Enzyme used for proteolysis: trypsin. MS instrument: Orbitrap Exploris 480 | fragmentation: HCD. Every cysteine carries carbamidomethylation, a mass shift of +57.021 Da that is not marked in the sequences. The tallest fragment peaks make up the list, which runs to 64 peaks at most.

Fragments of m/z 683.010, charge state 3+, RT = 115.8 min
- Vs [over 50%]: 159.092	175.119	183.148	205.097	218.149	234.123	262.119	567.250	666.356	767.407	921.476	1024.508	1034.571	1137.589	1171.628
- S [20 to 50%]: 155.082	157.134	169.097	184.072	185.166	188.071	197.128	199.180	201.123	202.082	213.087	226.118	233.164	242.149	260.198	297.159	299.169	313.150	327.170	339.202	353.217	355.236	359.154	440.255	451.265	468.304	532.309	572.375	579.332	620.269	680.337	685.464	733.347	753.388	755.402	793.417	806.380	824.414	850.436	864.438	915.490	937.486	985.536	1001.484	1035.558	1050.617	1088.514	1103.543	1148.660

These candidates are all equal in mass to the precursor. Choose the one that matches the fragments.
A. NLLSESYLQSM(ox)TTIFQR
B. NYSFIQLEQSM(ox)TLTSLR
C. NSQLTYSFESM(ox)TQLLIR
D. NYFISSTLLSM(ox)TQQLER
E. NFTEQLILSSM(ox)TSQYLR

Option E. Ion matches (b and y): 1 for A, 1 for B, 2 for C, 1 for D and 10 for E.

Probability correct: 0.99
Fragment annotation: 234.123 a2 | 666.356 y5 | 175.119 y1 | 1024.508 y9-64 | 262.119 b2 | 1137.589 y10-64 | 767.407 y6 | 733.347 b6 | 579.332 y4 | 1001.484 y8 | 451.265 y3 | 359.154 int. TEQ | 1088.514 y9 | 355.236 int. QLI | 620.269 b5